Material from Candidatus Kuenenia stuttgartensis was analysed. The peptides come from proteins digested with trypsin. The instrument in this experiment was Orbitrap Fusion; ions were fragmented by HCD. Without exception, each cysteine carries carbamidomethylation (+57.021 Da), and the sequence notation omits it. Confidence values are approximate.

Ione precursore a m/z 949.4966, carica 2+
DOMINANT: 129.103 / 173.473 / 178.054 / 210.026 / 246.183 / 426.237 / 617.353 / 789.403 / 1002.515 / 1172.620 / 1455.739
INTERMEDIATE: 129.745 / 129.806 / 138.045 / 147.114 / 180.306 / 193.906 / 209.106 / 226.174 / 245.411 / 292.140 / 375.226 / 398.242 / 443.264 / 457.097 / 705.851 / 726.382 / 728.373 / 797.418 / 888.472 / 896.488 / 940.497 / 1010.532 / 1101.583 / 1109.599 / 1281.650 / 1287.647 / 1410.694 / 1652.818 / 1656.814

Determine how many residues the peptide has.
Its length is 18 residues.

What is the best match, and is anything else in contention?
KISNPADAVNVGDELEVK
Estimated probability: 99%

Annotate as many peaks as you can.
ion	m/z
y1-H2O	129.103
y1	147.114
y2	246.183
y3	375.226
b4-NH3	426.237
b4	443.264
y5	617.353
b14^2+	705.851
b7	726.382
y14^2+	728.373
y7	789.403
b8	797.418
y8	888.472
b9	896.488
parent-H2O^2+	940.497
y9	1002.515
b10	1010.532
y10	1101.583
b11	1109.599
y11	1172.620
b13	1281.650
y12	1287.647
b14	1410.694
y14	1455.739
b16	1652.818
y16	1656.814

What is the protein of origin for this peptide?
30S ribosomal protein S1 (rpsA, Q1PZV8, Kuenenia stuttgartiensis), residues 515 to 532 (other genes whose proteins hold it: 1).